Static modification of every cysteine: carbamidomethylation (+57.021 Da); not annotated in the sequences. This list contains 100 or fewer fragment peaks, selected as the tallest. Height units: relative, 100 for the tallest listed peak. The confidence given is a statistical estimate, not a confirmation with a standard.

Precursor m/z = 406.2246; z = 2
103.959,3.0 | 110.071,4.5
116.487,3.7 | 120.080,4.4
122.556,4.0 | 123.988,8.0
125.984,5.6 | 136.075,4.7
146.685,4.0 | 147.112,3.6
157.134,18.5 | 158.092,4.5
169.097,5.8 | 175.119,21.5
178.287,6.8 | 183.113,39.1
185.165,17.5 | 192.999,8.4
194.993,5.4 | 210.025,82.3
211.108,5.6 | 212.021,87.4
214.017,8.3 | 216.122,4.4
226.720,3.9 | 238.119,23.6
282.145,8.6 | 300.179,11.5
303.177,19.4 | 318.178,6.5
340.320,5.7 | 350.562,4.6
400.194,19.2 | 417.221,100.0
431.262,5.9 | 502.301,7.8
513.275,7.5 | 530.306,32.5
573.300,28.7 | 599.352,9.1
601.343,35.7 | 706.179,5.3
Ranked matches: {"(pyro)-QVALNQR": "high, 98%"}
Formula: C34H58N12O11
Calculated monoisotopic mass: 810.4348 Da
Precursor mass error: -0.2 ppm
Intensity explained: 42%
Cleavages seen: 5 of 6
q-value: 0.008
Observed mass: 810.435 Da
What each peak is:
y1: 175.119
y2: 303.177
y3: 417.221
y4: 530.306
y5: 601.343
b2: 211.108
b3: 282.145
y1-NH3: 158.092
y3-NH3: 400.194
y4-NH3: 513.275
a2: 183.113

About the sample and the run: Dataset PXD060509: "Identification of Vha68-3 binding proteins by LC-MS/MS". Source organism: Drosophila melanogaster. Recorded for this sample: strain: S2 cell line; material: cells; extract: anti-HA immunoprecipitate, in-gel digest. The enzyme used for digestion was trypsin. The data come from Orbitrap Fusion Lumos. Multiply charged fragments may be listed at their singly charged m/z, since the data were charge-deconvoluted.